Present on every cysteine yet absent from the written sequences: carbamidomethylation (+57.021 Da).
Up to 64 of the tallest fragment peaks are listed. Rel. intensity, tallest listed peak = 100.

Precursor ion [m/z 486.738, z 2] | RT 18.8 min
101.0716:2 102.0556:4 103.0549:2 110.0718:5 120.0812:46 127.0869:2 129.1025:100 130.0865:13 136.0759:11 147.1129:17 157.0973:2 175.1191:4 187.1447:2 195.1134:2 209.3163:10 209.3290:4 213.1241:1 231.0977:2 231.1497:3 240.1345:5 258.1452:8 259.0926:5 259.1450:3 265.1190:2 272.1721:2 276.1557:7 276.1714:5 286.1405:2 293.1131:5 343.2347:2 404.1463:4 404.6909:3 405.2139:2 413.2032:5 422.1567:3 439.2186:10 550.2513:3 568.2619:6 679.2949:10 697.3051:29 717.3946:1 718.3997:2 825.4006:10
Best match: FKEEYEK
Certainty: very high, 99%
Bonds covered: 6 of 6
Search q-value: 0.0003
Observed mass: 971.461 Da
Residues whose order the peaks leave open: none
Interpreted peaks:
- imm E, 102.06
- imm F, 120.08
- y1-H2O, 129.10
- y1-NH3, 130.09
- imm Y, 136.08
- y1, 147.11
- internal EE-CO, 231.10
- y2-H2O, 258.15
- internal EE, 259.09
- b2-NH3, 259.15
- internal EY-CO, 265.12
- y2, 276.16
- b2, 276.17
- internal EY, 293.11
- internal EEY-H2O, 404.15
- y6-NH3++, 404.69
- b3, 405.21
- y6++, 413.20
- internal EEY, 422.16
- y3, 439.22
- y4-H2O, 550.25
- y4, 568.26
- y5-H2O, 679.29
- y5, 697.31
- y6, 825.40

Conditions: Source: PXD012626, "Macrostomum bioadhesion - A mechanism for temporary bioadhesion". The sample material stems from Macrostomum lignano. The proteins underwent trypsin digestion. Instrument used: Q Exactive. Fragmentation used: HCD.